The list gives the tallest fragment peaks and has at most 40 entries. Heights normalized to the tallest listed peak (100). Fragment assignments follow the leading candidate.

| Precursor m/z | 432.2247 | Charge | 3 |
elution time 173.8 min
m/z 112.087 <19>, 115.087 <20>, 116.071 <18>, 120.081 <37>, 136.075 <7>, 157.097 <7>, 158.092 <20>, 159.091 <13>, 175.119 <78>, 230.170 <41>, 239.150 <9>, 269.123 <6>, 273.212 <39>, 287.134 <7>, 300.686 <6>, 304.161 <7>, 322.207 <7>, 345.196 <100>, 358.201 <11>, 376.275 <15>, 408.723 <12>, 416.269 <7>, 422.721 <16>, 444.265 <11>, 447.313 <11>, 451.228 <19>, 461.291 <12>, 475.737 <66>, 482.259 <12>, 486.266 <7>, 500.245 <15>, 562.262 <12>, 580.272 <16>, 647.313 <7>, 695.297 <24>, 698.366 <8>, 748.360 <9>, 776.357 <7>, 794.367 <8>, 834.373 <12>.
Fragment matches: 175.119 -> y1 +R, 304.161 -> y2 +E, 451.228 -> y3 +F, 580.272 -> y4 +E, 695.297 -> y5 +D, 475.737 -> y7^2 +VR, 345.196 -> b1 +(+229.16)-D, 444.265 -> b2 +V, 300.686 -> b3^2 +R, 358.201 -> b4^2 +D, 422.721 -> b5^2 +E, 158.092 -> y1-17, 287.134 -> y2-17, 562.262 -> y4-18, 834.373 -> y6-17, 698.366 -> b4-17, 416.269 -> a2, 500.245 -> VRDE internal, 112.087 -> imm R-17, 120.081 -> imm F, 230.170 -> cleaved tag
Candidate: (+229.16)-DVRDEFER (almost certain)
Mods: a TMT 6/10/11-plex tag on the N-terminus | Molecular formula: C52[13C]4H88N15[15N]O19 | Monoisotopic mass: 1293.6516 Da | Precursor mass error: +0.5 ppm | Share of listed intensity explained: 70% | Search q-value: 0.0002 | From protein: Uncharacterized protein (CHLRE_09g408200v5, A8J4I2) | Residues: 18-25 | Taxon: Chlamydomonas reinhardtii

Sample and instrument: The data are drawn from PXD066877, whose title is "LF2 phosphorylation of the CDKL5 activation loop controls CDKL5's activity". Biological source: Chlamydomonas reinhardtii. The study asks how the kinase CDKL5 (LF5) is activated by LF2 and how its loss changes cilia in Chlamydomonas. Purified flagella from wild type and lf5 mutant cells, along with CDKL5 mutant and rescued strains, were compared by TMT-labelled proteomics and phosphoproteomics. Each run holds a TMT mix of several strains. Flagella proteins separated by SDS-PAGE, in-gel trypsin digestion, TMT 6-plex labelling, high-pH reversed-phase fractionation (8 fractions) or Fe-NTA phosphopeptide enrichment; nanoLC C18 on Q Exactive Plus or Orbitrap Fusion. Experimental condition: method: TMT 6-plex, Q Exactive Plus. Digestion: trypsin. Note that fragmentation was by HCD.